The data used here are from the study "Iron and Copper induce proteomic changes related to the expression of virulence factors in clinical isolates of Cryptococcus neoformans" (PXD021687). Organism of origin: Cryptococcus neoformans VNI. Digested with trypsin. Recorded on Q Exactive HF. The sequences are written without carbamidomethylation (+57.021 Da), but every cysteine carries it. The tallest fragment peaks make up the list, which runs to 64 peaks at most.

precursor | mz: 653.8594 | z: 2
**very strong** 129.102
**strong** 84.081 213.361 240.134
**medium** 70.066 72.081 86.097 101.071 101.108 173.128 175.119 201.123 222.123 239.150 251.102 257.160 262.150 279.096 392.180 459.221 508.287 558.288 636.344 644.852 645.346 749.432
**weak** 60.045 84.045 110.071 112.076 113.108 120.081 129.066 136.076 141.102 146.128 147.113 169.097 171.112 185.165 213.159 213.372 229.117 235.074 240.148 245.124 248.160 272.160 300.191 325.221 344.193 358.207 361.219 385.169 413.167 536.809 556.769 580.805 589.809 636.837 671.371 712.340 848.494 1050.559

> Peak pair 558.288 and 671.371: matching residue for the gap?
The spacing of 113.083 matches leucine or isoleucine (L/I), whose residue mass is 113.084.

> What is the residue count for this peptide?
Its length is 11 residues.

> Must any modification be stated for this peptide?
No, none.

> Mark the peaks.
mz,ion
175.119,y1 +R
262.150,y2 +S
361.219,y3 +V
508.287,y4 +F
636.344,y5 +Q
749.432,y6 +L
848.494,y7 +V
1050.559,y9 +SD
589.809,y10++ +Q
257.160,b2 +KQ
344.193,b3 +S
459.221,b4 +D
558.288,b5 +V
671.371,b6 +L
245.124,y2-NH3
580.805,y10-H2O++
239.150,b2-H2O
240.134,b2-NH3
101.108,a1
644.852,precursor-H2O++
645.346,precursor-NH3++
60.045,imm. S
72.081,imm. V
84.045,imm. Q-NH3
84.081,imm. K-NH3
86.097,imm. L/I
101.071,imm. Q
120.081,imm. F

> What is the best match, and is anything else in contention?
KQSDVLQFVSR
Estimated confidence: 0.99

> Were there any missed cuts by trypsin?
1 missed: after K1.

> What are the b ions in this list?
b2, b3, b4, b5 and b6.

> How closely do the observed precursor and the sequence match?
With a calculated m/z of 653.8593, the error comes to +0.1 ppm.

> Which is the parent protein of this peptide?
Ribosomal protein L15 (CNAG_01486, J9VTA9), residues 14 to 24.